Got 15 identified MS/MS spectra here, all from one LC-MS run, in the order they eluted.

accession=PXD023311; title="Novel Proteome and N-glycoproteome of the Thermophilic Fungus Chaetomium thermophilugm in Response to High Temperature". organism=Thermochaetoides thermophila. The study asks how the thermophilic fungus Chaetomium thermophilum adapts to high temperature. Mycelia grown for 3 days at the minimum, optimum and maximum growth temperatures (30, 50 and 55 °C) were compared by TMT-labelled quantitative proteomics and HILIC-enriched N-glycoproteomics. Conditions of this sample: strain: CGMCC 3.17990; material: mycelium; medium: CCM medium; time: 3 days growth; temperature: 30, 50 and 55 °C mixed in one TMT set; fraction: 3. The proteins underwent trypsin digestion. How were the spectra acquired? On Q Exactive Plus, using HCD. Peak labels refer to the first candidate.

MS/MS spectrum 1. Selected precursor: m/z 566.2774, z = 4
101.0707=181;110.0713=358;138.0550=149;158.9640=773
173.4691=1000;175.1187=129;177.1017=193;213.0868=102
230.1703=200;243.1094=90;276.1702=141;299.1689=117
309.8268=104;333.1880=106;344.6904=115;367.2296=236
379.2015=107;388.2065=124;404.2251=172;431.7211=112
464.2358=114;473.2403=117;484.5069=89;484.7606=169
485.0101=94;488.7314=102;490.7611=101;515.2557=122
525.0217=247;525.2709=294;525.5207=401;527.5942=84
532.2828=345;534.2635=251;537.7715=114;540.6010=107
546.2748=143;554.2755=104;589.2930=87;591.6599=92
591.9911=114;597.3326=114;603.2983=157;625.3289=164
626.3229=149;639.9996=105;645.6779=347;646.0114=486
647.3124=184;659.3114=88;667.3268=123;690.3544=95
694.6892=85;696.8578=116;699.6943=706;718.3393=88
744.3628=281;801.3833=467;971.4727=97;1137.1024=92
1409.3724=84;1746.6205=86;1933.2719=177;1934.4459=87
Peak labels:
immonium Q	101.0707
immonium H	110.0713
y1	175.1187
tag ion	230.1703
y3	333.1880
b4^2	344.6904
b1	367.2296
b5-H2O^2	379.2015
b5^2	388.2065
y4	404.2251
b6^2	431.7211
b7-H2O^2	473.2403
y5-NH3	515.2557
y5	532.2828
b8^2	546.2748
b9^2	603.2983
y6	647.3124
b10^2	667.3268
y7	744.3628
y8	801.3833
Interpretation: (+229.16)-HPSHSSTQNQQGPDQAASR 99%

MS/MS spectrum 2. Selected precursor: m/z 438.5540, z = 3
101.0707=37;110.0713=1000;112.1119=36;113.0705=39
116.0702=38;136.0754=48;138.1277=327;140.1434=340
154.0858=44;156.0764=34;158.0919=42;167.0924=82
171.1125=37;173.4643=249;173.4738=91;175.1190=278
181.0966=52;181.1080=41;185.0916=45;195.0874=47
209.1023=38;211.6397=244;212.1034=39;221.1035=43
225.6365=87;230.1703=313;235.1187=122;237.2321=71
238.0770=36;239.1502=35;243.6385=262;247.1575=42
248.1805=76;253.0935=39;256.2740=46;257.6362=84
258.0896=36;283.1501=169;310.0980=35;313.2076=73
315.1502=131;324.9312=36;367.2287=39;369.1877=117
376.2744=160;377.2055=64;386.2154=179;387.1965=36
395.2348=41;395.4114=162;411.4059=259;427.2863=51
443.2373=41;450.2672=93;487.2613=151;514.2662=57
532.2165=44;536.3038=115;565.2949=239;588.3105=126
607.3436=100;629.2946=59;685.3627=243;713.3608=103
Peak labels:
immonium H	110.0713
y1-NH3	158.0919
y1	175.1190
tag ion	230.1703
b2^2	257.6362
b3^2	315.1502
y3-NH3	369.1877
b1	377.2055
y3	386.2154
b2-CH4SO	450.2672
y4	487.2613
b2	514.2662
b3-CH4SO	565.2949
y5	588.3105
b3	629.2946
y6	685.3627
Interpretation: (+229.16)-M(+15.99)HDPTTPNR 99%

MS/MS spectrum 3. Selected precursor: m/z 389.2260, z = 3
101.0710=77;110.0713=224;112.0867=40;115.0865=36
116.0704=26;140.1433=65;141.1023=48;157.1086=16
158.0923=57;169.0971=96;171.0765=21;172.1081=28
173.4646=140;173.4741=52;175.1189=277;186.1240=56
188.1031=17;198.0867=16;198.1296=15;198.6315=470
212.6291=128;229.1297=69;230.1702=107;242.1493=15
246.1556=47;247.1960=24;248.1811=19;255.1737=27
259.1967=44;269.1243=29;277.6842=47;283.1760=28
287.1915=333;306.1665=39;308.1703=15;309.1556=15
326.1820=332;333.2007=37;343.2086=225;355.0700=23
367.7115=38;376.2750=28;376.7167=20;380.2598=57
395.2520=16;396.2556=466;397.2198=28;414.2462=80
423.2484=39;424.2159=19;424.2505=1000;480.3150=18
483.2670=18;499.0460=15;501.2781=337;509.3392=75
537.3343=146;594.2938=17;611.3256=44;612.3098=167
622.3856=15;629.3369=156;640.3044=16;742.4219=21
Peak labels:
immonium Q	101.0710
immonium H	110.0713
immonium R-NH3	112.0867
int AP-CO	141.1023
y1-H2O	157.1086
y1-NH3	158.0923
int AP	169.0971
y3^2	172.1081
y1	175.1189
b2^2	212.6291
y2-NH3	229.1297
tag ion	230.1702
int IQ	242.1493
y2	246.1556
a1	259.1967
b1	287.1915
y6-H2O^2	306.1665
y3-NH3	326.1820
b4^2	333.2007
y3	343.2086
b5-H2O^2	367.7115
b5^2	376.7167
a2	396.2556
y4-NH3	397.2198
y4	414.2462
b2	424.2505
y5-H2O	483.2670
y5	501.2781
a3	509.3392
b3	537.3343
y6-H2O	611.3256
y6-NH3	612.3098
y6	629.3369
y7	742.4219
Interpretation: (+229.16)-GHIQSAPAR 99%

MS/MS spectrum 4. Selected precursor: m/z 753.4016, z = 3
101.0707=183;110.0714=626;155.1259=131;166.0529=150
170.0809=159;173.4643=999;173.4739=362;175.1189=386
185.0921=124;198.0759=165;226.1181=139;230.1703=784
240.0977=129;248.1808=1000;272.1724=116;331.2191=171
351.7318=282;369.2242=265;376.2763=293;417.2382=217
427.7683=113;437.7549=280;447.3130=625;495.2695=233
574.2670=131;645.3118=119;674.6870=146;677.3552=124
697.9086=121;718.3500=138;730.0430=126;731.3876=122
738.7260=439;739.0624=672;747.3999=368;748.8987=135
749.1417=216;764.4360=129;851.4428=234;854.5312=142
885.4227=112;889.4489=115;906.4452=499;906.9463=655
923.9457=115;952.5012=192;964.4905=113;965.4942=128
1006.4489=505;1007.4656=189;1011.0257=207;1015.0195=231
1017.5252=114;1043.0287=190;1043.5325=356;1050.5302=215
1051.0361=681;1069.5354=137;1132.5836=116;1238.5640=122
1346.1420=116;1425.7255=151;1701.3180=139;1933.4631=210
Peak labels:
tag ion	230.1703
b1	331.2191
y1	376.2763
b6^2	417.2382
y2	447.3130
prec-H2O^3	747.3999
y5	764.4360
b16^2	906.4452
b16^2 13C	906.9463
y17^2	964.4905
y12	1425.7255
Interpretation: (+229.16)-TTASSRPSTTSSTTTDAK(+229.16) 90%

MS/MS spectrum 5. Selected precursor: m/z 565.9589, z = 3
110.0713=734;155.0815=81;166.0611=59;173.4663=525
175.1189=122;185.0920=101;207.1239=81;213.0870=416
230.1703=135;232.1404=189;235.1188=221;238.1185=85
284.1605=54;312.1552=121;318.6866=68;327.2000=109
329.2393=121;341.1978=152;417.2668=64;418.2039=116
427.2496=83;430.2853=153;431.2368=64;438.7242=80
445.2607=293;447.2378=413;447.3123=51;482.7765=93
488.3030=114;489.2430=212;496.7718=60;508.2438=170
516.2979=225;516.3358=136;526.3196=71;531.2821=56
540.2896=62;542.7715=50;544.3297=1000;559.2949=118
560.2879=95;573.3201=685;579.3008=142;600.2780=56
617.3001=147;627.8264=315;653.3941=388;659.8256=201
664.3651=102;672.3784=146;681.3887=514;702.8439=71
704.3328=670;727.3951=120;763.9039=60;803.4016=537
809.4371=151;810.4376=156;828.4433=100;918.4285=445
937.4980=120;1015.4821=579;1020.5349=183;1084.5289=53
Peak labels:
immonium H	110.0713
y1	175.1189
int PD-CO	185.0920
int HP-CO	207.1239
int PD	213.0870
tag ion	230.1703
y2	232.1404
int HP	235.1188
int PDV	312.1552
b1	329.2393
b4^2	341.1978
y4	418.2039
b2	430.2853
b6-NH3^2	438.7242
b6^2	447.2378
y5	489.2430
b7^2	496.7718
y10^2	508.2438
a3	516.3358
b3-H2O	526.3196
b8-H2O^2	531.2821
b8^2	540.2896
b3	544.3297
prec-NH3^3	560.2879
y6-NH3	600.2780
y6	617.3001
a4	653.3941
b4-NH3	664.3651
b4	681.3887
y7	704.3328
y8	803.4016
y9	918.4285
y10	1015.4821
Interpretation: (+229.16)-VTNHPDVSQAGEGR 99%

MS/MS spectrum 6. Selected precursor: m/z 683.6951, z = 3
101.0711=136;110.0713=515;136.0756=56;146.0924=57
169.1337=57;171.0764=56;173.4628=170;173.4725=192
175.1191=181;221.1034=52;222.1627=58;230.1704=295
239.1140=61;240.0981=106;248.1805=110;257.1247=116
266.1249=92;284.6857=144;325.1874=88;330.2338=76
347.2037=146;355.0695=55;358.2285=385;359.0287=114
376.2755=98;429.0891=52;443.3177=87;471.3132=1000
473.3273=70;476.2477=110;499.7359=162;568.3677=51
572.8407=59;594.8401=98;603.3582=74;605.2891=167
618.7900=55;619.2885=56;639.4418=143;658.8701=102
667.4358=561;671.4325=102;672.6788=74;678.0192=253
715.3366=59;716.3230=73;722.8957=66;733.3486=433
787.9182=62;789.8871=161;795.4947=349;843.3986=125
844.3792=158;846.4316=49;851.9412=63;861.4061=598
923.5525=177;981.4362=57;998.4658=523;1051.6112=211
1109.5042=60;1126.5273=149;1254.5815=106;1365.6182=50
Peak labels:
immonium Q	101.0711
immonium H	110.0713
y1	175.1191
tag ion	230.1704
int QQ	257.1247
int QH	266.1249
int PVQ	325.1874
a1	330.2338
y3	347.2037
b1	358.2285
a2	443.3177
b2	471.3132
y4	476.2477
y8^2	499.7359
b3	568.3677
b8^2	594.8401
y5	605.2891
y10-H2O^2	618.7900
y10-NH3^2	619.2885
a4	639.4418
b9^2	658.8701
b4	667.4358
prec-NH3^3	678.0192
y6-H2O	715.3366
y6-NH3	716.3230
b10^2	722.8957
y6	733.3486
y13^2	789.8871
b5	795.4947
y7-H2O	843.3986
y7-NH3	844.3792
y14^2	846.4316
b12^2	851.9412
y7	861.4061
b6	923.5525
y8-NH3	981.4362
y8	998.4658
b7	1051.6112
y9-NH3	1109.5042
y9	1126.5273
y10	1254.5815
y11-NH3	1365.6182
Interpretation: (+229.16)-QIPVQQQHQQEEATR 99%

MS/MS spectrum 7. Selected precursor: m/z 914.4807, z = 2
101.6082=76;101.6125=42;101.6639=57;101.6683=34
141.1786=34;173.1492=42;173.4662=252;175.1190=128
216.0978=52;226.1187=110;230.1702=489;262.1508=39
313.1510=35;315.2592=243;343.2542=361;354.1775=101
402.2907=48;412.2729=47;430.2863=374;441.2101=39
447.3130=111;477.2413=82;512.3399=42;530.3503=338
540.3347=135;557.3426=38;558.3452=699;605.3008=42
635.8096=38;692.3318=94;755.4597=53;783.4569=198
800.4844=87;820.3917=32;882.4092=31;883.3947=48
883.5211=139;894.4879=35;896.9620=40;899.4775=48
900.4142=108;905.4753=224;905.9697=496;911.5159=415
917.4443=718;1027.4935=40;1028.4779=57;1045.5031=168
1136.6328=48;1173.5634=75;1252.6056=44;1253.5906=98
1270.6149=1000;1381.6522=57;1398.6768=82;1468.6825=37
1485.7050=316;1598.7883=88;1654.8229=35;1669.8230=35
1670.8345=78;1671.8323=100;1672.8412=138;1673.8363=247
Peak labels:
y1	175.1190
int SQ	216.0978
int QP	226.1187
tag ion	230.1702
y2	262.1508
int SQP	313.1510
a1	315.2592
b1	343.2542
int QPQ	354.1775
a2	402.2907
b2-H2O	412.2729
b2	430.2863
int SQPQ	441.2101
y4	477.2413
a3	530.3503
b3-H2O	540.3347
b3	558.3452
y5	605.3008
y11^2	635.8096
y6	692.3318
a5	755.4597
b5	783.4569
y7	820.3917
a6	883.5211
b6-NH3	894.4879
y8-NH3	900.4142
prec-H2O^2	905.4753
prec-NH3^2	905.9697
b6	911.5159
y8	917.4443
y9-H2O	1027.4935
y9-NH3	1028.4779
y9	1045.5031
b8	1136.6328
y10	1173.5634
y11-H2O	1252.6056
y11-NH3	1253.5906
y11	1270.6149
y12-NH3	1381.6522
y12	1398.6768
y13-NH3	1468.6825
y13	1485.7050
Interpretation: (+229.16)-LSQPQQPQSQSQSR 99%

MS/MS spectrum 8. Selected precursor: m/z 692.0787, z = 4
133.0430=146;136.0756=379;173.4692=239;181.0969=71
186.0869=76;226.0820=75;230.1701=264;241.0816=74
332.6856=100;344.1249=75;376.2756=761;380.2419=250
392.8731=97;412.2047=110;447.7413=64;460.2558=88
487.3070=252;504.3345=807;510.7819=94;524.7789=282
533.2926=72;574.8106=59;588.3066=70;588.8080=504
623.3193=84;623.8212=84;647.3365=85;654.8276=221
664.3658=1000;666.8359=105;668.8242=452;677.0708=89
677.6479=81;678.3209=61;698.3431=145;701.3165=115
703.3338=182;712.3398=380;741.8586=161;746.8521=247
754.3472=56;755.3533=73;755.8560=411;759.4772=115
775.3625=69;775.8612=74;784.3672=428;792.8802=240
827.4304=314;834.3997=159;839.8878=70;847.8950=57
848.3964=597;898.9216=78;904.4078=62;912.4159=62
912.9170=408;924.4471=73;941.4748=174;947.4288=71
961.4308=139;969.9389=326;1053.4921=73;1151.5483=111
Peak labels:
immonium C(cam)	133.0430
immonium Y	136.0756
int GQ	186.0869
tag ion	230.1701
y3^2	332.6856
y1	376.2756
b3^2	380.2419
b4^2	460.2558
y2-NH3	487.3070
y2	504.3345
b5^2	524.7789
b6^2	588.8080
y3-NH3	647.3365
y3	664.3658
b7^2	668.8242
b8-H2O^2	703.3338
b8^2	712.3398
b9-H2O^2	746.8521
b9^2	755.8560
b3	759.4772
b10-H2O^2	775.3625
b10-H2O^2 13C	775.8612
b10^2	784.3672
y4	827.4304
b11-NH3^2	839.8878
b11^2	848.3964
b12-NH3^2	904.4078
b12^2	912.9170
y5-NH3	924.4471
y5	941.4748
b13-NH3^2	961.4308
b13^2	969.9389
y6-NH3	1053.4921
Interpretation: (+229.16)-K(+229.16)GDC(+57.02)EQC(+57.02)SSGQENYC(+57.02)QK(+229.16) 99%

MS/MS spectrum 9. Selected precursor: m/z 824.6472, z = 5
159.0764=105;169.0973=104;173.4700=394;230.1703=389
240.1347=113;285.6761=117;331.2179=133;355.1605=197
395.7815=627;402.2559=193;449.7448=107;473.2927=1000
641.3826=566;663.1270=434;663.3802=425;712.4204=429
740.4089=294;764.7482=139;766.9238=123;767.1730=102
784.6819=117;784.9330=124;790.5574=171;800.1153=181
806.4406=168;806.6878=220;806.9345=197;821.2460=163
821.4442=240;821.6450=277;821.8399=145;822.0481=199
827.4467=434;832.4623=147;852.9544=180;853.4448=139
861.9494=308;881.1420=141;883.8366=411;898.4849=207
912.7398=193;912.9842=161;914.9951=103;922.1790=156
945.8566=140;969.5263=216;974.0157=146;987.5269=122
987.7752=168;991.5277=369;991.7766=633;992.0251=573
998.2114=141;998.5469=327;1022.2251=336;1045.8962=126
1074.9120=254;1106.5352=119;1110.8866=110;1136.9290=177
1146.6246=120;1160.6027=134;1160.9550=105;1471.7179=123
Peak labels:
int AS	159.0764
int AP	169.0973
tag ion	230.1703
int AAP	240.1347
b1	331.2179
y3^2	395.7815
b2	402.2559
b3	473.2927
b5	641.3826
b6	712.4204
y10^2	740.4089
y15^3	764.7482
y3	790.5574
prec-NH3^5	821.2460
prec-NH3^5 13C	821.4442
prec-NH3^5 13C2	821.6450
prec-NH3^5 13C3	821.8399
y12-NH3^2	853.4448
y12^2	861.9494
y16^3	883.8366
y17^3	922.1790
y18^3	945.8566
y19^3	969.5263
y20^3	998.5469
y21^3	1022.2251
y22^3	1045.8962
y23^3	1074.9120
y15^2	1146.6246
Interpretation: (+229.16)-TAAPAANASAASAADK(+229.16)PK(+229.16)DQDASEESADGK(+229.16)K(+229.16) 99%

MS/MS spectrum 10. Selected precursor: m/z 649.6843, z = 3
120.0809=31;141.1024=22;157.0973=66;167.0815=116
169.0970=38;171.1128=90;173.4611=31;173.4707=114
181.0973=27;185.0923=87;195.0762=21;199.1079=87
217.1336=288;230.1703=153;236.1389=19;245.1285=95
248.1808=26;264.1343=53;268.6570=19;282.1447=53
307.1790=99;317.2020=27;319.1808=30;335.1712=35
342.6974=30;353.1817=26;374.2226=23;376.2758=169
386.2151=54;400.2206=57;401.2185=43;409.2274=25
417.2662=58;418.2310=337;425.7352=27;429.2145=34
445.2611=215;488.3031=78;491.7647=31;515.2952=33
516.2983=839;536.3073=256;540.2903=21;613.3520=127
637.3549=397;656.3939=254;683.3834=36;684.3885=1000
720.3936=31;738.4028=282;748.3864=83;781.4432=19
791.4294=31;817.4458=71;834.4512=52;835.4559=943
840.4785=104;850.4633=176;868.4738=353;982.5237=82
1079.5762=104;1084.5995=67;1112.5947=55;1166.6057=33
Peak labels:
immonium F	120.0809
int AP-CO	141.1024
int PS-CO	157.0973
int PS-H2O	167.0815
int AP	169.0970
int PT-CO	171.1128
int PT-H2O	181.0973
int PS	185.0923
int PT	199.1079
int PF-CO	217.1336
tag ion	230.1703
int PF	245.1285
int PSP-H2O	264.1343
y2^2	268.6570
int PSP	282.1447
b1	317.2020
y3^2	319.1808
int PAPS	353.1817
b2	374.2226
y1	376.2758
y5-H2O^2	409.2274
a3	417.2662
y5^2	418.2310
int PSPF	429.2145
b3	445.2611
a4	488.3031
y6^2	491.7647
b4	516.2983
y2	536.3073
y7^2	540.2903
b5	613.3520
y3	637.3549
a6	656.3939
b6	684.3885
y4-H2O	720.3936
y4	738.4028
b7	781.4432
y5-H2O	817.4458
y5	835.4559
a8	840.4785
b8-H2O	850.4633
b8	868.4738
y6	982.5237
y7	1079.5762
a10	1084.5995
b10	1112.5947
y8	1166.6057
Interpretation: (+229.16)-SGAAPAPSPFPTTC(+57.02)K(+229.16) 99%

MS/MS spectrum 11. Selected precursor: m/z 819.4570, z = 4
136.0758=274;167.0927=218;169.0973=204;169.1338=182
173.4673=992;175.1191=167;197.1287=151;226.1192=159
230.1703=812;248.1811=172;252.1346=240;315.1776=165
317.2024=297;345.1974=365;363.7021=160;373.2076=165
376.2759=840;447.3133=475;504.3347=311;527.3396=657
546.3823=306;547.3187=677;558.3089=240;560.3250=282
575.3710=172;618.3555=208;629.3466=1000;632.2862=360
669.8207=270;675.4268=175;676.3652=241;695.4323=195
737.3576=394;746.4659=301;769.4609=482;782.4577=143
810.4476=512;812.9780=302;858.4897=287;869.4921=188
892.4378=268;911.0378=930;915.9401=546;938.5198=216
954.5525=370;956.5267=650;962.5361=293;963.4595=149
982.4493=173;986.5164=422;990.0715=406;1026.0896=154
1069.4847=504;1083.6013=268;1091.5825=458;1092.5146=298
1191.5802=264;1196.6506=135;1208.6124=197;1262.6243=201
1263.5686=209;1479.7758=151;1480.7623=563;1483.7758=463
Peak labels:
tag ion	230.1703
b1	317.2024
y1	376.2759
b3	527.3396
b5	695.4323
y9^2	769.4609
b6	782.4577
y10^2	812.9780
y5	858.4897
b7	869.4921
y12^2	911.0378
b8-H2O	938.5198
y13^2	954.5525
b8	956.5267
y14^2	990.0715
y7	1083.6013
Interpretation: (+229.16)-SPIPASSSPATAASPVSPK(+229.16)PQPQQEK(+229.16) 90%

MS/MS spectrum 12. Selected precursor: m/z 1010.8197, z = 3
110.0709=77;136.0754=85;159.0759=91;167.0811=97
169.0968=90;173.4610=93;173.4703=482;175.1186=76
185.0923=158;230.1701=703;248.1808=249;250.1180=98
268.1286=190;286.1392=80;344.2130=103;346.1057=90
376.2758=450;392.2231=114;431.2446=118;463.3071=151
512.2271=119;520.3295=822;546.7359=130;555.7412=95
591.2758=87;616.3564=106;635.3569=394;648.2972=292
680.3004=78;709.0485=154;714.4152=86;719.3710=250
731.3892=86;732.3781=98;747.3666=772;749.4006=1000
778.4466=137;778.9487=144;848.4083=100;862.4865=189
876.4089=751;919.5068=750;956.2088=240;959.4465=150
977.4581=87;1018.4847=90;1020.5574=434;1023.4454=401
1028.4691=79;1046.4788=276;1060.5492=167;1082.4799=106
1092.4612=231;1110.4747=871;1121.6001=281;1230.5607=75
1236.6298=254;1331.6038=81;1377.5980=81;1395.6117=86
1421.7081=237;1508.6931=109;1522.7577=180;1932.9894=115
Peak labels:
int TG	159.0759
int SP-H2O	167.0811
int SP	185.0923
tag ion	230.1701
int GVE-H2O	268.1286
int GVE	286.1392
b1	344.2130
y1	376.2758
b2	431.2446
y2	463.3071
y3	520.3295
b3	591.2758
y4	635.3569
b4	648.2972
a5	719.3710
y5-H2O	731.3892
y5-NH3	732.3781
b5	747.3666
y5	749.4006
a6	848.4083
y6	862.4865
b6	876.4089
y7	919.5068
b7-CH4SO	959.4465
y8	1020.5574
b7	1023.4454
b8-CH4SO	1046.4788
a8	1082.4799
b8-H2O	1092.4612
b8	1110.4747
y9	1121.6001
b10-CH4SO	1230.5607
y10	1236.6298
b11-CH4SO	1331.6038
b11-H2O	1377.5980
b11	1395.6117
y12	1421.7081
b12	1508.6931
y13	1522.7577
Interpretation: (+229.16)-NSC(+57.02)GVEM(+15.99)SPSTLTGQDTTGINDGSK(+229.16) 99%

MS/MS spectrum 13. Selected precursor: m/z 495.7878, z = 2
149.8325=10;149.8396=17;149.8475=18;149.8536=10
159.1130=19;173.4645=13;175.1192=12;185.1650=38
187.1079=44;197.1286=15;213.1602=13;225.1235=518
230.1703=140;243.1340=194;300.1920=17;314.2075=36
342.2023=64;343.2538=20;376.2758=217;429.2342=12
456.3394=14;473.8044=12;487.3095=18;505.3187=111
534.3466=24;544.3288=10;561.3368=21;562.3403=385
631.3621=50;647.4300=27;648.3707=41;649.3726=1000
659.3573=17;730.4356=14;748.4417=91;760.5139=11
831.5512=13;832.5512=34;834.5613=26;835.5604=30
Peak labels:
int VS-CO	159.1130
int LV-CO	185.1650
int VS	187.1079
int LV	213.1602
b2-H2O	225.1235
tag ion	230.1703
b2	243.1340
int LVS	300.1920
a3	314.2075
b3	342.2023
y1	376.2758
b4	429.2342
y2-H2O	487.3095
y2	505.3187
y3-H2O	544.3288
y3	562.3403
y4-H2O	631.3621
y4	649.3726
y5-H2O	730.4356
y5	748.4417
Interpretation: (+42.01)-SLVSGEK(+229.16) 99%

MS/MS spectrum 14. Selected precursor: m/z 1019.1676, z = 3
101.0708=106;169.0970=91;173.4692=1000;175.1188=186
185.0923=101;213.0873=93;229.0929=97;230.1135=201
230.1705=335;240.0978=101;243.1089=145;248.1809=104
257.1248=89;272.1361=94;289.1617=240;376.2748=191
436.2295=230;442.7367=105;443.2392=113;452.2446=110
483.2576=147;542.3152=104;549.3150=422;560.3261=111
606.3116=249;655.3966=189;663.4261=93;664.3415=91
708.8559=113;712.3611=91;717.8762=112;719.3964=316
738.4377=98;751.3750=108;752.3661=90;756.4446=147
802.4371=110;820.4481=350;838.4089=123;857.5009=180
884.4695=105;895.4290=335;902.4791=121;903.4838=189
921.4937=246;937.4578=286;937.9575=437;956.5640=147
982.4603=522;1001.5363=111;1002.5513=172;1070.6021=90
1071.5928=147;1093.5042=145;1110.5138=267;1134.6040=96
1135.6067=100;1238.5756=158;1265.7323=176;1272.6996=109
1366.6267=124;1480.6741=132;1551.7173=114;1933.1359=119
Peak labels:
immonium Q	101.0708
y1	175.1188
int NN	229.0929
int TQ	230.1135
tag ion	230.1705
int NQ	243.1089
int QQ	257.1248
y2-NH3	272.1361
y2	289.1617
y3	436.2295
b3-CH4SO	542.3152
y4	549.3150
b3	606.3116
b4-CH4SO	655.3966
y5	664.3415
b4	719.3964
y6	751.3750
b5-CH4SO	756.4446
b5-H2O	802.4371
b5	820.4481
y7	838.4089
y8	895.4290
b6-H2O	903.4838
b6	921.4937
b7-CH4SO	956.5640
y9	982.4603
b7-H2O	1002.5513
b8-CH4SO	1070.6021
y10	1110.5138
b8	1134.6040
b8 13C	1135.6067
y11	1238.5756
y12	1366.6267
y13	1480.6741
y14	1551.7173
Interpretation: (+229.16)-M(+15.99)TQLTTVNNQGAANQQQSGSSDLFNR 99%

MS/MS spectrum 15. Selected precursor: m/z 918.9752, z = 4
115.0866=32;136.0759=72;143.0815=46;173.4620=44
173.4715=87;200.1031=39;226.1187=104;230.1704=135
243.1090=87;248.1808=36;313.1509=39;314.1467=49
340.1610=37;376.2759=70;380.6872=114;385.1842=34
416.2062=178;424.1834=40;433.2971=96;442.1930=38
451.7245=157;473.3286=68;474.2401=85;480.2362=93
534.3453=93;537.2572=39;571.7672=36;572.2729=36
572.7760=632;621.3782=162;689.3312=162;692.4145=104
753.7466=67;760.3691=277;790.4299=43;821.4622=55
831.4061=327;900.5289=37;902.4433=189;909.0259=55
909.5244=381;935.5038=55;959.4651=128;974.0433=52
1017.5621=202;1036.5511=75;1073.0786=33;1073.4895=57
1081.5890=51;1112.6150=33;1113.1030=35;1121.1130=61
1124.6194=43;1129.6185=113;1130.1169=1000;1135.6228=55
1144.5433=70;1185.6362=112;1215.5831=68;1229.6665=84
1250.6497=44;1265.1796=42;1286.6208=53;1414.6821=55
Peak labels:
int AA-CO	115.0866
int AA	143.0815
int AQ	200.1031
int QP	226.1187
tag ion	230.1704
int AGN	243.1090
int PQS	313.1509
int AAGN	314.1467
y1	376.2759
y2	433.2971
int PQSE	442.1930
b2	474.2401
y3	534.3453
y4	621.3782
b5	689.3312
y5	692.4145
y17^3	753.7466
b6	760.3691
y6	821.4622
b7	831.4061
b8	902.4433
y13^2	909.5244
y7	935.5038
b9	959.4651
y14^2	974.0433
y15^2	1017.5621
y8	1036.5511
y16-NH3^2	1073.0786
y16^2	1081.5890
y17-H2O^2	1121.1130
y17^2	1130.1169
y9	1135.6228
b11	1144.5433
y18-NH3^2	1185.6362
b12	1215.5831
y19^2	1229.6665
y10	1250.6497
y20^2	1265.1796
b13	1286.6208
b14	1414.6821
Interpretation: (+229.16)-EDSGAAAAGNAAAQPQSEPLK(+229.16)DVTNEASTGK(+229.16) 99%